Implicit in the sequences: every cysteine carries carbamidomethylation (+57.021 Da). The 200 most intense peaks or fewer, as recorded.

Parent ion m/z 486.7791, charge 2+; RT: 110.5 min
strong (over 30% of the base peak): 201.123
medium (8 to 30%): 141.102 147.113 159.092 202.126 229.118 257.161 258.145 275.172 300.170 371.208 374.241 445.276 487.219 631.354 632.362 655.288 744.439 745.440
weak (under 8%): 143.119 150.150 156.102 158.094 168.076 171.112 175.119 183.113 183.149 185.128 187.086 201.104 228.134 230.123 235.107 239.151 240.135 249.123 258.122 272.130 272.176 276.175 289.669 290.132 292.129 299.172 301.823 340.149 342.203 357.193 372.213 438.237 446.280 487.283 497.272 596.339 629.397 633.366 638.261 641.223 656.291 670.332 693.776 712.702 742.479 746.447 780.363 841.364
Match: DILWAVQK (near certain)
Monoisotopic mass: 971.5440 Da
Bond coverage: 6 of 7
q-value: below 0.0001
Measured neutral mass: 971.544 Da
Stretches of unproven order: D1-I2
Identified fragments: 143.119 int. AV-CO | 147.113 y1 | 159.092 imm(W) | 171.112 int. AV | 201.123 a2 | 202.126 a2 isotope | 228.134 int. VQ | 229.118 b2 | 230.123 b2 isotope | 257.161 y2-H2O | 258.122 int. WA | 258.145 y2-NH3 | 272.176 int. LW-CO | 275.172 y2 | 276.175 y2 isotope | 299.172 int. AVQ | 300.170 int. LW | 342.203 b3 | 357.193 int. WAV | 371.208 int. LWA | 372.213 int. LWA isotope | 374.241 y3 | 445.276 y4 | 446.280 y4 isotope | 631.354 y5 | 632.362 y5 isotope | 633.366 y5 2nd isotope | 744.439 y6 | 745.440 y6 isotope | 746.447 y6 2nd isotope

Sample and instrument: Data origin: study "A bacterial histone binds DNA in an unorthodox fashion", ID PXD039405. The sample: organism: Bdellovibrio bacteriovorus; material: cells; extract: whole cell extract; method: Q Exactive, HCD, 120 min gradient. The protein sample was treated with trypsin for digestion. MS/MS fragmentation: HCD.